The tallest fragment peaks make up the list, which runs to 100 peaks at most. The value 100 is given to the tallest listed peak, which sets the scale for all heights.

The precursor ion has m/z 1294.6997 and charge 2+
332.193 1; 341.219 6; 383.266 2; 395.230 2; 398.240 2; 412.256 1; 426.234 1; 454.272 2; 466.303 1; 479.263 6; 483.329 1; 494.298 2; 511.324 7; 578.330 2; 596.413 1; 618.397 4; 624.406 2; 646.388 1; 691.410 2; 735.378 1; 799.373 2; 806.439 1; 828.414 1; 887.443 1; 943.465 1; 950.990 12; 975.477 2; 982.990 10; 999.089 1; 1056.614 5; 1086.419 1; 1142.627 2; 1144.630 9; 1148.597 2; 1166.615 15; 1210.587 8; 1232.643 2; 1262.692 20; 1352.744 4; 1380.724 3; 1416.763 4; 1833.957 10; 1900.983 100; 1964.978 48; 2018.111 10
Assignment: LVQIGIPGGGAVM(+15.99)NVPLQDLVFGQK + a sodium ion in place of a proton (+21.982 Da) (site open) (35%)
Precursor neutral mass: 2587.385 Da
Fragment matches:
y19-CH4SO: 1900.983
y19: 1964.978
p-CH4SO++: 1262.692
y10: 1166.615
y19-CH4SO++: 950.990
y19++: 982.990
b5: 511.324
b3: 341.219
y4: 479.263
y6: 691.410
internal VQIG: 398.240
y10-H2O: 1148.597
y5: 578.330
b5-NH3: 494.298
b6: 624.406
y3: 332.193
a6: 596.413
internal QIGI: 412.256
y7: 828.414
a5: 483.329

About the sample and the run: The sample was sourced from Polytomella sp. SAG 198.80. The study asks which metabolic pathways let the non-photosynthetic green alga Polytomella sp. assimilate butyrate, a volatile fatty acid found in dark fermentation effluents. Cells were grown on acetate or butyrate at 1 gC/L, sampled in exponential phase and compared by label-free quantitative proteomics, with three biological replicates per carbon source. Experimental condition: strain: SAG 198.80; material: cells; medium: HBP medium with butyrate (1 gC/L); time: exponential growth phase. The digestion used trypsin. For these measurements the instrument was Q Exactive HF.